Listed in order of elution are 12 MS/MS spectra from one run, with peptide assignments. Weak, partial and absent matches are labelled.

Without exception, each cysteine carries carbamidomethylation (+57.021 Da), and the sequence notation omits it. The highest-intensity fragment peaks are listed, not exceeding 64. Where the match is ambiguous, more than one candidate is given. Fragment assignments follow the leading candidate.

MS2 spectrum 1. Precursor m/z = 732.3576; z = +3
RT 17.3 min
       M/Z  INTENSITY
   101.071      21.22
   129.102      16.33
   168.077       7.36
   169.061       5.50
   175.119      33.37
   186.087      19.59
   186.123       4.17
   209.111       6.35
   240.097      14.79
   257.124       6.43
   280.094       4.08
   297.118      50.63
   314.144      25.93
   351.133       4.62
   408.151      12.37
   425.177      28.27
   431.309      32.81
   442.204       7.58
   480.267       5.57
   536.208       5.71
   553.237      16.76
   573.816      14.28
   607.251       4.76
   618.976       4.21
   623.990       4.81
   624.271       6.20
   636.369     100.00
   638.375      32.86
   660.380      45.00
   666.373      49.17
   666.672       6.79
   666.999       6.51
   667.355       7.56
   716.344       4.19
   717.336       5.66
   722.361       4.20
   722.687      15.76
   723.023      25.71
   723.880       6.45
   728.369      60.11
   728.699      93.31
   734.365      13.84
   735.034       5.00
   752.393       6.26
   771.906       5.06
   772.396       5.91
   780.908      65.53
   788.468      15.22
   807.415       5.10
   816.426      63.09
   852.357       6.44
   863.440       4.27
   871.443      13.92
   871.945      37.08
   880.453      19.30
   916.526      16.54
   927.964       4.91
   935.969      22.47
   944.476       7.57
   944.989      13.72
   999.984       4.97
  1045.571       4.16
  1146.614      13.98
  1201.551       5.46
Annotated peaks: 101.071: imm(Q); 175.119: y1; 573.816: y10^2; 717.336: b13^2; 752.393: y14^2; 771.906: y15-H2O^2; 772.396: y15-NH3^2; 780.908: y15^2; 1045.571: y9; 1146.614: y10
Possible identities:
1) KMQMDGNVSGTQRLDSATVR isolated at M+1 (prob. 70%)
2) KMQ(deam)MDGNVSGTQRLDSATVR (prob. 5%)

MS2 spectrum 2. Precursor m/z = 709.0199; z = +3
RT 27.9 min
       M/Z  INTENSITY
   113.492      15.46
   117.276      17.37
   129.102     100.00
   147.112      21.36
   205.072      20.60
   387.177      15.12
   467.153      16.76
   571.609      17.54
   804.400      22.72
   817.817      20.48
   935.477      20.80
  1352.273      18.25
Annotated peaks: 129.102: b2^2; 147.112: y1; 804.400: y6
Possible identities:
1) KKFYIFSQ(deam)FMYDEHIK (prob. 30%)
2) KKFYIFSQFMYDEHIK isolated at M+1 (prob. 30%)

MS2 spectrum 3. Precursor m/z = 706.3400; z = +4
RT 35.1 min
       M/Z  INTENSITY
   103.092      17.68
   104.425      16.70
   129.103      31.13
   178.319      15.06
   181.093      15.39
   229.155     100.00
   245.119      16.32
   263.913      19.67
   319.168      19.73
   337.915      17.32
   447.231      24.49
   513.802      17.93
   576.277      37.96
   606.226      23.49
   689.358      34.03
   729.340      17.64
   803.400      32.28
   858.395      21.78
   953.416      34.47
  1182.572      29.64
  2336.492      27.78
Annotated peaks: 447.231: y4; 576.277: y5; 689.358: y6; 803.400: y7; 858.395: b8
Possible identities:
1) RGGEESLETEKTQGTEGDLNLEQGSR isolated at M+2 (prob. 75%)
2) RGGEESLETEKTQ(deam)GTEGDLNLEQGSR isolated at M+1 (prob. 15%)

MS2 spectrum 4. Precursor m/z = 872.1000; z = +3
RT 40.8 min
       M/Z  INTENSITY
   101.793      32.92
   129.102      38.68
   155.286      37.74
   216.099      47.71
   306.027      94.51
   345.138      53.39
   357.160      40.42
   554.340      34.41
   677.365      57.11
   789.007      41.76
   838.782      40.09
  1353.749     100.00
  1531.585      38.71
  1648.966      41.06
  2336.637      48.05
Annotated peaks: 129.102: y1-H2O; 216.099: b2; 345.138: b3; 357.160: int CPV; 677.365: y13^2; 1353.749: y13
Possible identities:
1) SQEVVETMCPVPAAATSNVHMVKK isolated at M+1 (prob. 60%)

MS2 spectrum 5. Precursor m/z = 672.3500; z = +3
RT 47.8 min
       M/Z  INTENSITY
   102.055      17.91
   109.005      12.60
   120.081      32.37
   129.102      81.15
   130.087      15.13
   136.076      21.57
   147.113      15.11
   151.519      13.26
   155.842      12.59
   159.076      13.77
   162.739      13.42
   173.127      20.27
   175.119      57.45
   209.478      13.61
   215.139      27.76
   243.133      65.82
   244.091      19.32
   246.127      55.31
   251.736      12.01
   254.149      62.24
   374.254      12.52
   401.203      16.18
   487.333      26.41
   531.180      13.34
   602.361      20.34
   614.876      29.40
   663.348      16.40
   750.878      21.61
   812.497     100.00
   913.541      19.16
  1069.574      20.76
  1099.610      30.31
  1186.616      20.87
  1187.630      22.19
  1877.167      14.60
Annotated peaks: 102.055: imm(E); 159.076: b2; 175.119: y1; 254.149: b3-H2O; 374.254: y3; 401.203: b4; 487.333: y4; 602.361: y5; 750.878: y14^2; 812.497: y7; 913.541: y8; 1099.610: y10
Possible identities:
1) ASIEIANESGETPLDIAKR isolated at M+1 (prob. 90%)
2) ASIEIAN(deam)ESGETPLDIAKR (prob. 10%)

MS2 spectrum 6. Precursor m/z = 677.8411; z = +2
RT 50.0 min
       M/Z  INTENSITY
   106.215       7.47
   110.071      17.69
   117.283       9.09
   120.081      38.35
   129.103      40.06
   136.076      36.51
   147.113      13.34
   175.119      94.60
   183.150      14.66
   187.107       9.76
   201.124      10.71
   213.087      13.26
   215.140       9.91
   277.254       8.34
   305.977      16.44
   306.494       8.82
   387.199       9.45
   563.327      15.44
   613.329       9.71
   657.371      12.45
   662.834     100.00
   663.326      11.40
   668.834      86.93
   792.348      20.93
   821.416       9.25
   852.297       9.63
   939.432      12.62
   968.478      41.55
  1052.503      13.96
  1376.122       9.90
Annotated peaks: 120.081: imm(F); 175.119: y1; 213.087: b2-H2O; 387.199: b3; 563.327: y4; 613.329: y9^2; 668.834: p-H2O^2; 792.348: b6; 821.416: y6; 939.432: b7; 968.478: y7; 1052.503: b8
Possible identities:
1) (ac)-STRFEEFLQR (prob. 80%)

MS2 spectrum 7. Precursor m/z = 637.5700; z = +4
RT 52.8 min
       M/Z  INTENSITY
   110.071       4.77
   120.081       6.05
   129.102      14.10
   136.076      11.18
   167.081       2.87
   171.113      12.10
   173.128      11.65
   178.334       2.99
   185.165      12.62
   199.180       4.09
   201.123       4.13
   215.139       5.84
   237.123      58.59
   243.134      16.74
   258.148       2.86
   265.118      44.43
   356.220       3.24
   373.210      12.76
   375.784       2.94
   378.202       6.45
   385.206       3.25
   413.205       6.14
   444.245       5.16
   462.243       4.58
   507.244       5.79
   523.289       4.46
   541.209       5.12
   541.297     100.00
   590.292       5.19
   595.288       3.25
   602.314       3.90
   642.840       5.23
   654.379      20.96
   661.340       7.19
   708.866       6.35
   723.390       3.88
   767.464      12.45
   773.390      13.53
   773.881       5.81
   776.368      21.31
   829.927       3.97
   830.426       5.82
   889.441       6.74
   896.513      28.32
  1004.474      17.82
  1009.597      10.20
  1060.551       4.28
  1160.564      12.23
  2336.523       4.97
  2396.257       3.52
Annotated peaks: no assignments
Possible identities: no confident match

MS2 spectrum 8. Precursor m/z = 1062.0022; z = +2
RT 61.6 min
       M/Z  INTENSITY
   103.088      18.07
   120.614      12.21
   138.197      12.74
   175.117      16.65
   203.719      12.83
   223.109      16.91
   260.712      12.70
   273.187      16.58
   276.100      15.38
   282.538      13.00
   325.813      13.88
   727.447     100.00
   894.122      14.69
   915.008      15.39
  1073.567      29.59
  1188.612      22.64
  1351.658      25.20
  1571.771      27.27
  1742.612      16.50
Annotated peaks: 175.117: y1; 223.109: a2; 727.447: y6; 1073.567: y9; 1188.612: y10; 1351.658: y11; 1571.771: y13
Possible identities:
1) SYIGMGYYN(deam)CSVPQTILR (prob. 90%)

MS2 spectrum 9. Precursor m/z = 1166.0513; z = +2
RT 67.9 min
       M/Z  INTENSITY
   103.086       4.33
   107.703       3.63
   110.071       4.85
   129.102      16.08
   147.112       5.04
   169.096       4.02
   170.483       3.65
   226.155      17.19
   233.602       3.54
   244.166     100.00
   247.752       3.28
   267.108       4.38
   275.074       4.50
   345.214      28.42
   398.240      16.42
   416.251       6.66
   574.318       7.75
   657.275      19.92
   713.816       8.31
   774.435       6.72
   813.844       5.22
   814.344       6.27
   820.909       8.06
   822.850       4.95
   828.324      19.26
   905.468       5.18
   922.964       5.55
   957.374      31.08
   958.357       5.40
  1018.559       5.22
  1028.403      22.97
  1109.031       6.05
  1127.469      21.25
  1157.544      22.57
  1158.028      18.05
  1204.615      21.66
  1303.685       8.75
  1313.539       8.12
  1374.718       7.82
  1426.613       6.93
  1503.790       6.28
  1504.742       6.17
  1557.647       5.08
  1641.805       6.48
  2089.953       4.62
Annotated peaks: 110.071: imm(H); 129.102: y1-H2O; 147.112: y1; 226.155: y2-H2O; 244.166: y2; 267.108: int HE; 345.214: y3; 398.240: y4-H2O; 416.251: y4; 574.318: y6; 657.275: b13^2; 713.816: b14^2; 774.435: y8; 813.844: b16-H2O^2; 814.344: b16-NH3^2; 820.909: y16^2; 822.850: b16^2; 828.324: b8; 905.468: y9; 922.964: y18^2; 957.374: b9; 1018.559: y10; 1028.403: b10; 1127.469: b11; 1157.544: p-NH3^2; 1204.615: y12; 1303.685: y13; 1313.539: b13; 1374.718: y14; 1426.613: b14; 1503.790: y15; 1557.647: b15
Possible identities:
1) N(deam)GANEGFHEAVGEIMSLSAATPK (prob. 70%)
2) NGAN(deam)EGFHEAVGEIMSLSAATPK (prob. 20%)

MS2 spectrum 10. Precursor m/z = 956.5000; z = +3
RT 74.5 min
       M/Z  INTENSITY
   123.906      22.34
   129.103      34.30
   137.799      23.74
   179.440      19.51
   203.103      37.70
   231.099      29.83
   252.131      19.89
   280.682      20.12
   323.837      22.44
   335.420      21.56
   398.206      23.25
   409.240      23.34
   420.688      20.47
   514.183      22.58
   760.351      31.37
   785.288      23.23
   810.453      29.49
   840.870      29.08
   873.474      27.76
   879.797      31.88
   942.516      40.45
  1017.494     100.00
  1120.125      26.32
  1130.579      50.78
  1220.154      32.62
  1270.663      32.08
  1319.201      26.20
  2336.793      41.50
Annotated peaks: 203.103: a2; 231.099: b2; 760.351: y6; 879.797: y24^3; 942.516: y17^2; 1017.494: y9; 1120.125: y20^2; 1130.579: y10; 1220.154: y22^2; 1270.663: y23^2; 1319.201: y24^2
Possible identities:
1) TEPTAQ(deam)QNLALQLAEKLGSLVENNER (prob. 40%)
2) TEPTAQQN(deam)LALQLAEKLGSLVENNER (prob. 35%)
3) TEPTAQQ(deam)NLALQLAEKLGSLVENNER (prob. 10%)

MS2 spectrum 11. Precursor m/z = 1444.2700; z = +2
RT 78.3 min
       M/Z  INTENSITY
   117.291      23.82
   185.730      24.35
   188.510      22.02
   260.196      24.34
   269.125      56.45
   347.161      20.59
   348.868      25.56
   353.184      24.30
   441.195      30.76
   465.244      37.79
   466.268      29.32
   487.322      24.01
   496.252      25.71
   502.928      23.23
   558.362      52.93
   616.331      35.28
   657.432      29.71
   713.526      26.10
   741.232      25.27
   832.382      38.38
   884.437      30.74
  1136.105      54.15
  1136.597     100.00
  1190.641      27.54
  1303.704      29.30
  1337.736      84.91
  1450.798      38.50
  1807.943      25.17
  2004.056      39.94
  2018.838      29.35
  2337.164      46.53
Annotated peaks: 260.196: y2; 269.125: int NPG; 465.244: int PGNPV; 487.322: y4; 558.362: y5; 616.331: b6; 657.432: y6; 884.437: b9; 1136.597: y20^2; 1337.736: y11; 1807.943: y15; 2004.056: y17
Possible identities:
1) ISTSLNPGNPVNN(deam)QIFLQEYVANLLK (prob. 45%)
2) ISTSLNPGNPVN(deam)NQIFLQEYVANLLK (prob. 35%)
3) ISTSLNPGNPVNNQ(deam)IFLQEYVANLLK (prob. 10%)

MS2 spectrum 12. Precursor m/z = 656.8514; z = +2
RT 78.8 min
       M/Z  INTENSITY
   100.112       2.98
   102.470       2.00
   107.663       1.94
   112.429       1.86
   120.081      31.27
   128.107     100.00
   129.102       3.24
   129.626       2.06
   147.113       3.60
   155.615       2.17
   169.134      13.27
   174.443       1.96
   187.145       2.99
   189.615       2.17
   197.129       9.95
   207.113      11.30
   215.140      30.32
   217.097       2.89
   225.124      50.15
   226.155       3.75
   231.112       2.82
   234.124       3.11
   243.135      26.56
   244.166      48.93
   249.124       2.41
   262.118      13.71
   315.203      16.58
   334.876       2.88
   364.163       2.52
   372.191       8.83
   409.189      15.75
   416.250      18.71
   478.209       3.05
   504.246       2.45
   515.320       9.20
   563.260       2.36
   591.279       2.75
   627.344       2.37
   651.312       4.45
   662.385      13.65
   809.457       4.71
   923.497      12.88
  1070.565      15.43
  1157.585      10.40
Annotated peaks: 120.081: imm(F); 128.107: a1; 129.102: y1-H2O; 147.113: y1; 215.140: a2; 225.124: b2-H2O; 226.155: y2-H2O; 234.124: int FN-CO; 243.135: b2; 244.166: y2; 262.118: int FN; 315.203: y3; 372.191: b3-H2O; 409.189: int FNF; 416.250: y4; 504.246: b4; 515.320: y5; 651.312: b5; 662.385: y6; 809.457: y7; 923.497: y8; 1070.565: y9; 1157.585: y10
Possible identities:
1) (ac)-ISFNFFVTAPK (prob. 90%)

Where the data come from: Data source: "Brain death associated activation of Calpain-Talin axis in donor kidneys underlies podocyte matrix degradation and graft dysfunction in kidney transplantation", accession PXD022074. Sample from Homo sapiens. Recorded for this sample: run type: fraction series; material: kidney cortex biopsy, pooled; fraction: gel slice 07. Proteins were subjected to digestion with trypsin. Acquisition instrument: Q Exactive HF.